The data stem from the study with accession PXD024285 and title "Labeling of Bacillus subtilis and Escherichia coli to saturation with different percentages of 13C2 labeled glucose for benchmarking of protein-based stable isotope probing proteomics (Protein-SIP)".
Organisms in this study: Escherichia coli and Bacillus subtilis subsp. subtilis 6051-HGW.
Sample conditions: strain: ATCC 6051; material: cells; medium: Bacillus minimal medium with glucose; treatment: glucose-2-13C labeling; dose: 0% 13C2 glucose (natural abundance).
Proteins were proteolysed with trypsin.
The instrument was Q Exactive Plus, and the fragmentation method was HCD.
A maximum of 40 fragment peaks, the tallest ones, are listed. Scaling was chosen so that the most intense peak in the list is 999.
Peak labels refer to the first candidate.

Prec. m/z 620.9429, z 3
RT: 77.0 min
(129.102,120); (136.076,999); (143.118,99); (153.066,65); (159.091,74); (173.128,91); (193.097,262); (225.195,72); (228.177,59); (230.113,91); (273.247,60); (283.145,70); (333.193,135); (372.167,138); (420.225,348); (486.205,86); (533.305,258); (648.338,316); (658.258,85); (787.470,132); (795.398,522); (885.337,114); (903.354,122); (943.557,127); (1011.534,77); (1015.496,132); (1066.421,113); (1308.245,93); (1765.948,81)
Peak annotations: 333.193 (y2+ +WK); 420.225 (y3+ +S); 533.305 (y4+ +I); 648.338 (y5+ +D); 795.398 (y6+ +F); 1015.496 (y8+ +GY); 372.167 (b3+ +AYH); 486.205 (b4+ +N); 658.258 (b6+ +GD); 903.354 (b9+ +STG); 1066.421 (b10+ +Y); 129.102 (y1-H2O+); 885.337 (b9-H2O+); 136.076 (imm Y); 159.091 (imm W)
Best candidate: AYHNGDSTGYFDISWK, almost certain
Modifications: none
Cleavages seen: 10 of 15
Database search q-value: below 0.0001
From protein: tRNA nuclease WapA (wapA, Q07833)
Residues: 497-512
Species: Bacillus subtilis
Precursor neutral mass: 1859.807 Da